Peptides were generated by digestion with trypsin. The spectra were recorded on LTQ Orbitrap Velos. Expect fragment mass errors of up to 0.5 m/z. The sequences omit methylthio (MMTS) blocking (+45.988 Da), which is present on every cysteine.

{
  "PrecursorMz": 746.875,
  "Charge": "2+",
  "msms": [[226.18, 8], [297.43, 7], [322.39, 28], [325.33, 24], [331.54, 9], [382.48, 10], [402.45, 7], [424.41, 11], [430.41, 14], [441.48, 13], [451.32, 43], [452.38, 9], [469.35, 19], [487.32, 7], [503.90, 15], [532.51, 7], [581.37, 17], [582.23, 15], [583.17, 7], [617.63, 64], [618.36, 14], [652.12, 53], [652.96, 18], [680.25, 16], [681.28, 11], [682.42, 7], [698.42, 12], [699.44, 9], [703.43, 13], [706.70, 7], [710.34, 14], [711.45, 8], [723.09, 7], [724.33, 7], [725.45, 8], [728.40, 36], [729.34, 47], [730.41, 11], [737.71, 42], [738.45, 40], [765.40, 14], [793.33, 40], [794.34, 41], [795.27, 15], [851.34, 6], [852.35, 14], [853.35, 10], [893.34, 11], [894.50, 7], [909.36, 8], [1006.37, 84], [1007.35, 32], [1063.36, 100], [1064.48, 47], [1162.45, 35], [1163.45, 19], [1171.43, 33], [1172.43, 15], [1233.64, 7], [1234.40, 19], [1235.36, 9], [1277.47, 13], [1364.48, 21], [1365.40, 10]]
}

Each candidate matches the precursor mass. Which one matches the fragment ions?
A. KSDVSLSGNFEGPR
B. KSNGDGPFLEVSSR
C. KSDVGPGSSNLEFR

C

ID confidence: 99%
Assignments: [(765.40, "y6"), (852.35, "y7"), (909.36, "y8"), (1006.37, "y9"), (503.90, "y9 2+"), (1063.36, "y10"), (1162.45, "y11"), (1277.47, "y12"), (1364.48, "y13"), (487.32, "b5"), (1171.43, "b12"), (737.71, "parent-H2O 2+"), (1007.35, "y9 13C"), (1064.48, "y10 13C"), (1163.45, "y11 13C"), (1172.43, "b12 13C"), (1365.40, "y13 13C")]